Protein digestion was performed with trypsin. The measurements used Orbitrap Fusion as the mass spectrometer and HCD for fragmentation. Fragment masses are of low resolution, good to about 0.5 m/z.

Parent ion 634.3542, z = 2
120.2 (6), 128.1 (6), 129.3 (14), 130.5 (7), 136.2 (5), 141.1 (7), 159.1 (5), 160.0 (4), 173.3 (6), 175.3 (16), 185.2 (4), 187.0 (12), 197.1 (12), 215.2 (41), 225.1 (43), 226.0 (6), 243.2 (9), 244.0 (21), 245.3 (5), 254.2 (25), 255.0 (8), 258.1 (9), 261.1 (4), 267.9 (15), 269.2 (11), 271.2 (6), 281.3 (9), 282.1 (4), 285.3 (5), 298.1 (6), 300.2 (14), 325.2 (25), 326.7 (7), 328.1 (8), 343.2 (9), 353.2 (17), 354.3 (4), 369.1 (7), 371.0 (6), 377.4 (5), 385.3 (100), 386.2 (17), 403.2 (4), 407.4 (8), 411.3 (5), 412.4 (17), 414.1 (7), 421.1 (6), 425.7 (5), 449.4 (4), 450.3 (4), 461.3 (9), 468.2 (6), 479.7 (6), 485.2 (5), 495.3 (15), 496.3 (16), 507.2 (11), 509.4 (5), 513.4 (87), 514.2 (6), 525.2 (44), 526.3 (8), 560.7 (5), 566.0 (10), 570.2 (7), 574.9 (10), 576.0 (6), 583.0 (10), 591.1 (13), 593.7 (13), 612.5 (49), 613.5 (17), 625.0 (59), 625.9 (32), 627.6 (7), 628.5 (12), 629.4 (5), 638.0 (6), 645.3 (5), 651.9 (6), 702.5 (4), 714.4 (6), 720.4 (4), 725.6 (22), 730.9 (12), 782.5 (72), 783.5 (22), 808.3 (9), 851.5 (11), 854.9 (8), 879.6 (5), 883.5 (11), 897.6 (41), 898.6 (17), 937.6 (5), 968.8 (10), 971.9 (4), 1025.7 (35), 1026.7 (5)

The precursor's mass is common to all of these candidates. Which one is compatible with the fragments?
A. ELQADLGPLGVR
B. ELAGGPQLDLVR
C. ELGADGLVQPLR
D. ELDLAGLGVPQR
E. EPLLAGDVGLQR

ELGADGLVQPLR (C). Matched b and y ions per candidate: 11 for A, 10 for B, 16 for C, 5 for D and 2 for E.

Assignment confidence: confident
Peak identities: y3 at 385.3; y4 at 513.4; y7 at 782.5; parent-18^2 at 625.0; y5 at 612.5; b6-18 at 525.2; b2-18 at 225.1; a2 at 215.2; y8 at 897.6; y10 at 1025.7; y7+i at 783.5; y6 at 725.6; y5+i at 613.5; y8+i at 898.6; y3+i at 386.2; y1 at 175.3; y4-18 at 495.3; b3 at 300.2; b9 at 883.5; b2 at 243.2; a4 at 343.2; b6-18+i at 526.3; y2-17 at 271.2; b5-18 at 468.2; y10+i at 1026.7; y8-18 at 879.6; y8^2 at 449.4